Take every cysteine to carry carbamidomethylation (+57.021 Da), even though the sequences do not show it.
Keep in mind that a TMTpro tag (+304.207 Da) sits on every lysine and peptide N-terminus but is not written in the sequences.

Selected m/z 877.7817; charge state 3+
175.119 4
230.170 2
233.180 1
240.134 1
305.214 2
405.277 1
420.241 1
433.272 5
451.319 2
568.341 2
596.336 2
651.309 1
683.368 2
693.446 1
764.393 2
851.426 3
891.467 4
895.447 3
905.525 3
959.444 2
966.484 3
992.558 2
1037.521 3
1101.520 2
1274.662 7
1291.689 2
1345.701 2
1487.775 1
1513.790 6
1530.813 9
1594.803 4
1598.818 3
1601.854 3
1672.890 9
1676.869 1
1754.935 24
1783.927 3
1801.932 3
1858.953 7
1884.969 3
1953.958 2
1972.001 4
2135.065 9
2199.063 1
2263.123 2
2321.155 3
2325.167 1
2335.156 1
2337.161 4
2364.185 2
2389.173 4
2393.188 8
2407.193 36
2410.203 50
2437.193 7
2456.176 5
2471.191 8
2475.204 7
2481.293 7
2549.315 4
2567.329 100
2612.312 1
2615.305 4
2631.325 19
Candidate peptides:
  QYSM[+15.9949]EAAPAAPFRPSQGFLSR - very high
Modifications: oxidation on M4; Precursor error: -0.1 ppm; Cleavages seen: 10 of 20
Assigned peaks: 2631.325 [parent+], 1672.890 [y16+], 1530.813 [y14+], 2135.065 [y20-CH4SO+], 1274.662 [y11-NH3+], 1513.790 [y14-NH3+], 433.272 [b1+], 1972.001 [y19-CH4SO+], 891.467 [y8+], 175.119 [y1+], 1037.521 [b7-CH4SO+], 1783.927 [y17-H2O+], 1801.932 [y17+], 895.447 [b5-CH4SO+], 1601.854 [y15+], 966.484 [b6-CH4SO+], 1884.969 [y18-CH4SO+], 1291.689 [y11+], 596.336 [b2+], 683.368 [b3+], 959.444 [b5+], 1101.520 [b7+], 1345.701 [y12-NH3+], 305.214 [intact tag], 568.341 [a2+], 2199.063 [y20+], 405.277 [a1+], 1676.869 [b13-CH4SO+]
Further peaks fit a co-eluting peptide: DCALSPDELK (2+, m/z 878.47): 451.319 [y1+], 651.309 [b3+], 693.446 [y3+], 764.393 [b4+], 851.426 [b5+], 905.525 [y5+], 992.558 [y6+]

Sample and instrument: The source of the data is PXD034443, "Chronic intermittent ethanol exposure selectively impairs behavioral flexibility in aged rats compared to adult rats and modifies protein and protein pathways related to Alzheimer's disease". The biological source of the sample is Rattus norvegicus. Peptides were generated by digestion with trypsin. The mass spectrometer was Q Exactive HF.